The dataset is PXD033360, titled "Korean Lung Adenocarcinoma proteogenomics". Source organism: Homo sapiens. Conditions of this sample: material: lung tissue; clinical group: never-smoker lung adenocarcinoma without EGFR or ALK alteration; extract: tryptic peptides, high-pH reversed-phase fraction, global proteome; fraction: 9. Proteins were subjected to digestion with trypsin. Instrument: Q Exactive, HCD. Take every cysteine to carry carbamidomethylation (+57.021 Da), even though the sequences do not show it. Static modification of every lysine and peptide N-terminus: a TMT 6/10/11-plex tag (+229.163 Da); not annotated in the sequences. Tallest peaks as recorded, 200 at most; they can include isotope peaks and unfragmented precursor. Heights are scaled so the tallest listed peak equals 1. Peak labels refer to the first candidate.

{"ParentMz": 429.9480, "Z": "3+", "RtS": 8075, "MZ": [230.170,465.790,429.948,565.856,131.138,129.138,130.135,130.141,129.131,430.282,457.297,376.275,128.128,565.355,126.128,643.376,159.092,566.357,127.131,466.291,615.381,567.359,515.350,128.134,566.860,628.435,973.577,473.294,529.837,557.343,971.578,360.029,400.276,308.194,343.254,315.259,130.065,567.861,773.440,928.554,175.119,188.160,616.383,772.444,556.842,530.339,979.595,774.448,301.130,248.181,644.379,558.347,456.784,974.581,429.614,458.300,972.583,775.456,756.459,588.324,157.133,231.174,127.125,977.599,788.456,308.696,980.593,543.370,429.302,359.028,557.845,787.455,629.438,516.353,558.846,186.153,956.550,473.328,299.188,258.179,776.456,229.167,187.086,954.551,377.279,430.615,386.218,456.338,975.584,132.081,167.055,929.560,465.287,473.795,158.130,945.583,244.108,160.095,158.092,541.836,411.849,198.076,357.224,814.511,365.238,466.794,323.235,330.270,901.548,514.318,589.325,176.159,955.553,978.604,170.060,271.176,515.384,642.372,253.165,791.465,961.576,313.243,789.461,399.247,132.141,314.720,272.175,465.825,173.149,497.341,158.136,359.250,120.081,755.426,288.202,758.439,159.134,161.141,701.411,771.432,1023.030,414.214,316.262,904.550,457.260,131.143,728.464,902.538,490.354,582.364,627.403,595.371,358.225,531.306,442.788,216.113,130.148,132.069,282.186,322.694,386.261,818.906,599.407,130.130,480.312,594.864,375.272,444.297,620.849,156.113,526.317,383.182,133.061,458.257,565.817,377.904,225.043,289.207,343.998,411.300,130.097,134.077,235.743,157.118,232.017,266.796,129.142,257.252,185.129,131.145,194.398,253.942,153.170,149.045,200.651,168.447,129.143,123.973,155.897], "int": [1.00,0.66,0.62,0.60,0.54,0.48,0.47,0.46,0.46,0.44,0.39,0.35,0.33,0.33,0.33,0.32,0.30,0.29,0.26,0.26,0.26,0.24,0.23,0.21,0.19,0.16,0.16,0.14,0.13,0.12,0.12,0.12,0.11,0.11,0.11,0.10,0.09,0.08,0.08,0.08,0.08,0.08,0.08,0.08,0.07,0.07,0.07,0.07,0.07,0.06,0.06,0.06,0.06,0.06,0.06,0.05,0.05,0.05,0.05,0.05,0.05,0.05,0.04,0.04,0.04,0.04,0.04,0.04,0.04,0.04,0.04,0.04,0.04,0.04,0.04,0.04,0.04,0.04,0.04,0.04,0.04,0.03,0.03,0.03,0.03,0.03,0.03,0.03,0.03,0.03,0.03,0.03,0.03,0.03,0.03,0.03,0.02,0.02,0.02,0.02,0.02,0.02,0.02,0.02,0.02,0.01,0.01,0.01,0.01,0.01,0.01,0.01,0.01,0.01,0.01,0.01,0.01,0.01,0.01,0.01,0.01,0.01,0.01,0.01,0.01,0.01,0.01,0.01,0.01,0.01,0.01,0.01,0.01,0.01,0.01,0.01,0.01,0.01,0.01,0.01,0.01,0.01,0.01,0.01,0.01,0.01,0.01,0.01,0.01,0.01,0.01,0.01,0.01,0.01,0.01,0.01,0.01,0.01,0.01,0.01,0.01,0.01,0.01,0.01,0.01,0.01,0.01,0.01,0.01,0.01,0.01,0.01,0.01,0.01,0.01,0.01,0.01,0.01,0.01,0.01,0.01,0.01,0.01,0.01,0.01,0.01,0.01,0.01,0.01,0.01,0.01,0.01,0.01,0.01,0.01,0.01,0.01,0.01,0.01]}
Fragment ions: 376.275: y1 +K | 323.235: y3++ +LR | 945.583: y6 +GGW | 473.294: y6++ | 343.254: b1 +I | 400.276: b2 +G | 457.297: b3 +G | 643.376: b4 +W | 756.459: b5 +L | 456.784: b6++ +R | 359.250: y1-NH3 | 515.350: y2-NH3 | 258.179: y2-NH3++ | 628.435: y3-NH3 | 314.720: y3-NH3++ | 814.511: y4-NH3 | 928.554: y6-NH3 | 315.259: a1 | 615.381: a4 | 728.464: a5 | 429.948: parent+++ | 301.130: GGW internal | 414.214: GGWL internal | 159.092: imm W | 230.170: cleaved tag | 126.128: tag reporter | 127.125: tag reporter | 127.131: tag reporter | 128.128: tag reporter | 128.134: tag reporter | 129.131: tag reporter | 129.138: tag reporter | 129.142: tag reporter | 129.143: tag reporter | 130.130: tag reporter | 130.135: tag reporter | 130.141: tag reporter | 130.148: tag reporter | 131.138: tag reporter | 131.143: tag reporter | 131.145: tag reporter | 160.095: imm W isotope | 231.174: cleaved tag isotope | 316.262: a1 isotope | 377.279: y1 isotope | 430.282: parent+++ isotope | 430.615: parent+++ 2nd isotope | 458.300: b3 isotope | 473.795: y6++ isotope | 516.353: y2-NH3 isotope | 616.383: a4 isotope | 629.438: y3-NH3 isotope | 644.379: b4 isotope | 929.560: y6-NH3 isotope
Top candidate: IGGWLRK
Confidence: 0.45
Competing matches: LGGWLRK [0.45]
Leucine and isoleucine cannot be told apart here.